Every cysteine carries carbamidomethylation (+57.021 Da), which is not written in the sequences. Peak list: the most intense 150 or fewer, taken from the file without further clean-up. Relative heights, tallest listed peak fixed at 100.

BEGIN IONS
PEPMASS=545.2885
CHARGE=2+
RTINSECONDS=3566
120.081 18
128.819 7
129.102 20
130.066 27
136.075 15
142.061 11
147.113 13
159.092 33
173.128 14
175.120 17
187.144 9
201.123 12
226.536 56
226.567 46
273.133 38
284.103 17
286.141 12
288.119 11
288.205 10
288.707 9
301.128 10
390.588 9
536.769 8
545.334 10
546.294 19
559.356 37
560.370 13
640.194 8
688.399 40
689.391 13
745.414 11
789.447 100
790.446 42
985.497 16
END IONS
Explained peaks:
175.120 → y1 +R
288.205 → y2 +L
559.356 → y5 +GLT
688.399 → y6 +E
789.447 → y7 +T
301.128 → b2 +NW
284.103 → b2-NH3
273.133 → a2
536.769 → p-NH3++
288.119 → internal TEG
159.092 → imm(W)
790.446 → y7 M+1
Candidate: NWTEGLTLR
Assignment confidence: near certain
Runners-up: -
Molecular formula: C48H76N14O15; Calculated mass: 1088.5615 Da; Cleavages seen: 5 of 8; Precursor neutral mass: 1088.562 Da; Residues the ladder does not order: N1-W2, G5-T7

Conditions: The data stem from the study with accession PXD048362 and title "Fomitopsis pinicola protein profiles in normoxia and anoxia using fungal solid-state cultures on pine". The sample was prepared from Fomitopsis pinicola. The digesting enzyme was trypsin. The experiment used Orbitrap Exploris 480 as its mass spectrometer.